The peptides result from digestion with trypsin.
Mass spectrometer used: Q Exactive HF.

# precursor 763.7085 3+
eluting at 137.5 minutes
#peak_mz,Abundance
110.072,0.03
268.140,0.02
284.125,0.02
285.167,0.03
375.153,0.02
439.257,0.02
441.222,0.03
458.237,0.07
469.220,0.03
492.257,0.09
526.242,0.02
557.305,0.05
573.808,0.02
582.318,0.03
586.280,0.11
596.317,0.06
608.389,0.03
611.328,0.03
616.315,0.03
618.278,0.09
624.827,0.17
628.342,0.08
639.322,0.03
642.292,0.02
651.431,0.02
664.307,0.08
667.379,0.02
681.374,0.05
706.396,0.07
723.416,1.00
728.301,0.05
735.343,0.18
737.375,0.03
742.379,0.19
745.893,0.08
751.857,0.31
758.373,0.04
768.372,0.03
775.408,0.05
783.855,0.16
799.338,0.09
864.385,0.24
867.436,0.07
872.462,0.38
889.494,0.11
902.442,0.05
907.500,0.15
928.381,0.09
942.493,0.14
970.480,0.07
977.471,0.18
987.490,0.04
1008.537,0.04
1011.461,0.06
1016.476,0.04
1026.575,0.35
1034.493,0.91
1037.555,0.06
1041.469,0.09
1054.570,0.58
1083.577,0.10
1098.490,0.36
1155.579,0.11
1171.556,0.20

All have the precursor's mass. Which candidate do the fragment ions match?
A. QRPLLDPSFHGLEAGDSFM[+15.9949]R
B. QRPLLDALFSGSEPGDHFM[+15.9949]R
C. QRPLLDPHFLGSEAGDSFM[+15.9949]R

A, that is, QRPLLDPSFHGLEAGDSFM[+15.9949]R.

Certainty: 98%
Labelled peaks: 469.22 y3, 728.30 y6, 799.34 y7, 928.38 y8, 1041.47 y9, 1098.49 y10, 618.28 y11(2+), 783.86 y14(2+), 285.17 b2, 608.39 b5, 723.42 b6, 907.50 b8, 1054.57 b9, 596.32 b10(2+), 624.83 b11(2+), 681.37 b12(2+), 745.89 b13(2+), 867.44 b16(2+), 492.26 y4-64, 664.31 y6-64, 735.34 y7-64, 864.39 y8-64, 977.47 y9-64, 1034.49 y10-64, 1171.56 y11-64, 586.28 y11-64(2+), 751.86 y14-64(2+), 268.14 b2-17, 706.40 b6-17, 889.49 b8-18, 616.32 b11-17(2+), 737.38 b13-17(2+), 902.44 b17-17(2+), 1026.58 a9, 742.38 precursor-64(3+), 439.26 int PLLD, 526.24 int PSFHG, 639.32 int PSFHGL, 110.07 H immonium